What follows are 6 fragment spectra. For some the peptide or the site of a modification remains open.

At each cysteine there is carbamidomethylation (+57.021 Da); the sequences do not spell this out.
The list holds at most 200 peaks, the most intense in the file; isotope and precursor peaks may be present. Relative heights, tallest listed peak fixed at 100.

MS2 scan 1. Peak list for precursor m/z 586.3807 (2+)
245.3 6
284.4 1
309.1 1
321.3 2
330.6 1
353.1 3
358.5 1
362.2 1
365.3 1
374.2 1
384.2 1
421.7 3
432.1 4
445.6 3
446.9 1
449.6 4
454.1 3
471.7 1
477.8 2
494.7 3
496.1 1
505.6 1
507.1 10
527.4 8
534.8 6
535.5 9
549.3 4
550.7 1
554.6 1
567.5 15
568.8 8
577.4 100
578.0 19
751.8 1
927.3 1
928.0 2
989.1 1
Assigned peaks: no assignments
Possible sequences: no peptide assigned

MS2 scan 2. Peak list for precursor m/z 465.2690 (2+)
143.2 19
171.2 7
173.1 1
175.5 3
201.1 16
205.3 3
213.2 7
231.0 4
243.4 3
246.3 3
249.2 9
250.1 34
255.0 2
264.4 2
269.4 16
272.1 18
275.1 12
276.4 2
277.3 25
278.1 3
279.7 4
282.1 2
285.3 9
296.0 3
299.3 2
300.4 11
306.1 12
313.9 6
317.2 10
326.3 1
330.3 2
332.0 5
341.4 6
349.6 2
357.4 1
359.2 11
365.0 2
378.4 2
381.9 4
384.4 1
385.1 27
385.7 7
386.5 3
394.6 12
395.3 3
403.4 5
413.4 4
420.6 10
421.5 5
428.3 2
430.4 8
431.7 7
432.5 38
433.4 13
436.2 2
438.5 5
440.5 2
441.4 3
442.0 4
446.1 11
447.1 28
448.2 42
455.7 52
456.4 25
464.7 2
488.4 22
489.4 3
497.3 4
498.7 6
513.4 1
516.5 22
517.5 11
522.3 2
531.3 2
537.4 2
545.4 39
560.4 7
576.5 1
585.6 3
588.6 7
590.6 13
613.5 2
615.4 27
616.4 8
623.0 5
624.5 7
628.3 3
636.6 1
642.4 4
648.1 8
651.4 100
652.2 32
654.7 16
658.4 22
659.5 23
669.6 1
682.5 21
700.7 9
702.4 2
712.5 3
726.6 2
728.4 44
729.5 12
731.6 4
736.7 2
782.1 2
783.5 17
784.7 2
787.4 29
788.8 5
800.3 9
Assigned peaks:
- y_3 +GLK, 317.2
- y_4 +D, 432.5
- y_5 +I, 545.4
- y_6 +I, 658.4
- y_7 +E, 787.4
- b_2 +AA, 143.2
- b_3 +E, 272.1
- b_4 +I, 385.1
- b_6 +ID, 613.5
- b_8 +GL, 783.5
- precursor-18^2, 456.4
- y_4 M+1, 433.4
Possible sequences:
  AAEIIDGLK, likely, 75%

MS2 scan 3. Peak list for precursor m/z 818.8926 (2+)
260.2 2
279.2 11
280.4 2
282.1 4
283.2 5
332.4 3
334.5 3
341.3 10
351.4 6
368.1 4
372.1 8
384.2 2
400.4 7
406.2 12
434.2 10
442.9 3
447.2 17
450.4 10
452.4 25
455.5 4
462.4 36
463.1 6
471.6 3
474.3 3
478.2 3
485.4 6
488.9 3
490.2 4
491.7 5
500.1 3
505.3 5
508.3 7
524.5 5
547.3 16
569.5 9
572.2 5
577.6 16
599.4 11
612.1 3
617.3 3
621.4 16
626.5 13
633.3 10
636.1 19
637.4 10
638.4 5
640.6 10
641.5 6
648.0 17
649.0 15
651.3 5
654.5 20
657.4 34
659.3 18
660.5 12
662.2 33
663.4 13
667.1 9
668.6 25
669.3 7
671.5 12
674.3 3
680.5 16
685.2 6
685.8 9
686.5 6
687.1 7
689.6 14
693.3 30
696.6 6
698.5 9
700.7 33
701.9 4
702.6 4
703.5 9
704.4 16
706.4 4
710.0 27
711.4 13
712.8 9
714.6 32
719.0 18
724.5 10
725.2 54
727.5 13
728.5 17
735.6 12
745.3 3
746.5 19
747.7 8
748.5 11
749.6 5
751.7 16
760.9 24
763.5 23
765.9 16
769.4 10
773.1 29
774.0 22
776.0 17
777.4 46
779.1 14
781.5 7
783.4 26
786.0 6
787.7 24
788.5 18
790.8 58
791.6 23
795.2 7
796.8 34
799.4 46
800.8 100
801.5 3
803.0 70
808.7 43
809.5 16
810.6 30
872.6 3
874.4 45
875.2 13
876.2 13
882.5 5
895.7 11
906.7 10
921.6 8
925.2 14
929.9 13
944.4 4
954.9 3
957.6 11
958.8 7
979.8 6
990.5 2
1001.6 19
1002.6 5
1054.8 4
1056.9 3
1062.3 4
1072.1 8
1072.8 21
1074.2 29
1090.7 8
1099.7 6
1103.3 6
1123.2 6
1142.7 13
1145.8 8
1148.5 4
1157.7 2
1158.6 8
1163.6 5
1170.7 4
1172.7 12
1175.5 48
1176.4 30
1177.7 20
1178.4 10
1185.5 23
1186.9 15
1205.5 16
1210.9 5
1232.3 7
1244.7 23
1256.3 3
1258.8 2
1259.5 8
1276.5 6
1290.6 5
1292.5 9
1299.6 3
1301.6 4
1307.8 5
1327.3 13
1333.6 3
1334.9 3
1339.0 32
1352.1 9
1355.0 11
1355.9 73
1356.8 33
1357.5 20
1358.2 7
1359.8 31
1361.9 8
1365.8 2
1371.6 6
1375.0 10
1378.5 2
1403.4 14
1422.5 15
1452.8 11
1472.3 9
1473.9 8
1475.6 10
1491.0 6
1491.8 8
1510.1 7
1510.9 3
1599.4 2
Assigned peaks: no assignments
Possible sequences: not identified

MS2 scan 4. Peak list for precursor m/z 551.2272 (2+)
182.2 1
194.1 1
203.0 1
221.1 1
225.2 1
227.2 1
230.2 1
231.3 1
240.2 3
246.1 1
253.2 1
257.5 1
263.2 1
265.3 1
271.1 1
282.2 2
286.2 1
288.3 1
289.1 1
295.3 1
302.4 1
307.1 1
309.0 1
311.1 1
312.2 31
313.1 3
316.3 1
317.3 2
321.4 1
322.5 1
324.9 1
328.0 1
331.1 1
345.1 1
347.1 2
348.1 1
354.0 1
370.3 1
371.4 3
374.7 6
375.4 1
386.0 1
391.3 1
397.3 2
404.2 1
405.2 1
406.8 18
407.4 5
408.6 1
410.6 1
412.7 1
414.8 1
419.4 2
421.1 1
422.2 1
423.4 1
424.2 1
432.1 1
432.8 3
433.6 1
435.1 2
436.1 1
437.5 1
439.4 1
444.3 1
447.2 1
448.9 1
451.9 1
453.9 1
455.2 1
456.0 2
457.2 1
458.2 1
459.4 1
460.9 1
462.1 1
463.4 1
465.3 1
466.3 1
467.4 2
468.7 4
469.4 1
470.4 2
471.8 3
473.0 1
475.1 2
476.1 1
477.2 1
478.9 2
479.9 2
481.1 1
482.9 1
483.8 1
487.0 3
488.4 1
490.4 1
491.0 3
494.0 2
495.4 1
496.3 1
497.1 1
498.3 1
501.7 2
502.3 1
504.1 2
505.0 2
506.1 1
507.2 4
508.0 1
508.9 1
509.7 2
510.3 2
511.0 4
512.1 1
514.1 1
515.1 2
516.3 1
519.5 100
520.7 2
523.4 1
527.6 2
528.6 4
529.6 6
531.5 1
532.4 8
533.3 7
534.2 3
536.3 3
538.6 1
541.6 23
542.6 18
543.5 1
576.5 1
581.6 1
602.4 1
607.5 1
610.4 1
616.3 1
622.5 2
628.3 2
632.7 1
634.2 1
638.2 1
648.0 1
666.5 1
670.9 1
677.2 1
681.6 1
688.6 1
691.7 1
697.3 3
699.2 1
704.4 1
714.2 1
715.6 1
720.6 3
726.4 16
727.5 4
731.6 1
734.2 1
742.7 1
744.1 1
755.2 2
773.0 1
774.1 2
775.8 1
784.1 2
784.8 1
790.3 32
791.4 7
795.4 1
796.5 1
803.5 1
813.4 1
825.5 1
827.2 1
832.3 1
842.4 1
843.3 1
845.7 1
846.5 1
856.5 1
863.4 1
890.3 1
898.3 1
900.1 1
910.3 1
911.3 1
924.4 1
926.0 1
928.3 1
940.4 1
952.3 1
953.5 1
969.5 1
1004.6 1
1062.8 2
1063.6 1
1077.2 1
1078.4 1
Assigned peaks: no assignments
Possible sequences: no reliable match

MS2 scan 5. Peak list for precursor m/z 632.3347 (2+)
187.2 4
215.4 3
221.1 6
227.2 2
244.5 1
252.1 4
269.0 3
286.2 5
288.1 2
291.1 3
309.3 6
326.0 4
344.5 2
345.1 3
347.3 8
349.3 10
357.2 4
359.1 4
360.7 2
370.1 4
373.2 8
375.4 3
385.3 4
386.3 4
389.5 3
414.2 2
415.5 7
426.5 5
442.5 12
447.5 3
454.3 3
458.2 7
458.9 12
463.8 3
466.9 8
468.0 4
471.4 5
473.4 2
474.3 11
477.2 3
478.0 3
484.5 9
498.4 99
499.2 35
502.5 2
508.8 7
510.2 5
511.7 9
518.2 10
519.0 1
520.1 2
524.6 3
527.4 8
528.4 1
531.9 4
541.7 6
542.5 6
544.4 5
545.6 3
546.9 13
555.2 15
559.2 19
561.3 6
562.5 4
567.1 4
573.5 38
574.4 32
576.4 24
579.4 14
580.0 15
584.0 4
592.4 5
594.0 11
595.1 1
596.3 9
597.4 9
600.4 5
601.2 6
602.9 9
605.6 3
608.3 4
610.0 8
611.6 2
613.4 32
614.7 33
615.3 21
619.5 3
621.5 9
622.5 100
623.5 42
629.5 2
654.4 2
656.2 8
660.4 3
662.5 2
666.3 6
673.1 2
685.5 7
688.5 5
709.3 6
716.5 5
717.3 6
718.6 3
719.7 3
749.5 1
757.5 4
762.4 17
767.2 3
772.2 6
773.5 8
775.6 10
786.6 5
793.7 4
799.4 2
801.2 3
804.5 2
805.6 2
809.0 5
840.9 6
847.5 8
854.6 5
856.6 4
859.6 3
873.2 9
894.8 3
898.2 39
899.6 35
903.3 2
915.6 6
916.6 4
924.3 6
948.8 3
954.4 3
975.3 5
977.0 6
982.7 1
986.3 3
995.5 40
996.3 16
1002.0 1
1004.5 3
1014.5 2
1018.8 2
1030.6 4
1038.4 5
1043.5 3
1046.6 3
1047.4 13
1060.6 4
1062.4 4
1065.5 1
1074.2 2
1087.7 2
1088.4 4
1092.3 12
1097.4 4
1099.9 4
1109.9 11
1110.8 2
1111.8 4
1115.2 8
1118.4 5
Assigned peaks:
- y_3 +SIK, 347.3
- y_5 +PE, 573.5
- y_6 +D, 688.5
- y_9 +PPI, 995.5
- y_9^2, 498.4
- y_10 +N, 1109.9
- b_6, 576.4
- b_10, 1004.5
- b_3-17, 252.1
- b_4-17, 349.3
- b_9-18, 899.6
- y_9 M+1, 996.3
- y_10 M+1, 1110.8
Possible sequences:
  GPNPPIDPESIK, likely, 70%

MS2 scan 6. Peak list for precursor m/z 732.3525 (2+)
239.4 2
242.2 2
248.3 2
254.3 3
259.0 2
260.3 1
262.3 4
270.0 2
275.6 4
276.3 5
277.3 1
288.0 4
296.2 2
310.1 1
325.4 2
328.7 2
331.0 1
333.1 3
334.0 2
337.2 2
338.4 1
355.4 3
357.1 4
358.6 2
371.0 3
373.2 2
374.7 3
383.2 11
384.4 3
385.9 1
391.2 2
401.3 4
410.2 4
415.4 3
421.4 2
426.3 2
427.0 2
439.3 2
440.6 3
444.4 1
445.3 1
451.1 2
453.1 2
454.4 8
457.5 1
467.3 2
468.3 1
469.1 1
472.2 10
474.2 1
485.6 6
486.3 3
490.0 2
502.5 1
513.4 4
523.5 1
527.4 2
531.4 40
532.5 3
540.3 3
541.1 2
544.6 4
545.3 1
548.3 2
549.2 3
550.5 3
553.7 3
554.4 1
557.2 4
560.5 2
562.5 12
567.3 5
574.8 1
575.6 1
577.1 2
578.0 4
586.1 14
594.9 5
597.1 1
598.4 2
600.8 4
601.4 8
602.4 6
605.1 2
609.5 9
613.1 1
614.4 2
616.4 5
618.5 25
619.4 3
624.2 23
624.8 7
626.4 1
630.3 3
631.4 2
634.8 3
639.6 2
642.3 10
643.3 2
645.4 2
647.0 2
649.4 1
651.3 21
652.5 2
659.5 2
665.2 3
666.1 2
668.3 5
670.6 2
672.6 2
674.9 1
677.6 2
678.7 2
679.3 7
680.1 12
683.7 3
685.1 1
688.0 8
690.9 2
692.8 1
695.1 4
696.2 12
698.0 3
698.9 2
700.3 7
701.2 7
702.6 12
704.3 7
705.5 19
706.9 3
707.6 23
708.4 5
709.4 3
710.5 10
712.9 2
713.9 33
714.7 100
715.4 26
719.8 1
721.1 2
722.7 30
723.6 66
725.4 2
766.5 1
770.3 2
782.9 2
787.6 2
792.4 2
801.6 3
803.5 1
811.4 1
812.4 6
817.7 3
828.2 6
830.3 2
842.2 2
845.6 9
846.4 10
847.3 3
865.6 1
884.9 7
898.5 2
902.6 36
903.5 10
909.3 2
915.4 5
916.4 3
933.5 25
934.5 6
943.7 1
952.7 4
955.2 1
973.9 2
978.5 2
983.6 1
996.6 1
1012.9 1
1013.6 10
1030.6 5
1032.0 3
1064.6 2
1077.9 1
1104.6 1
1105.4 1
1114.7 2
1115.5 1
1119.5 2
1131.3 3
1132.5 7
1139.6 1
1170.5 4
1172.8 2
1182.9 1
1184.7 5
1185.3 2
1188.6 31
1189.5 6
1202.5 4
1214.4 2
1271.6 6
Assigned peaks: no assignments
Possible sequences: unidentified

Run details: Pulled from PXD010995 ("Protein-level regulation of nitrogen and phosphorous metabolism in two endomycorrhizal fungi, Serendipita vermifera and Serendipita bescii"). The sample originates from Serendipita vermifera MAFF 305830. Proteolysis: trypsin. Fragment tolerance: 0.5 m/z.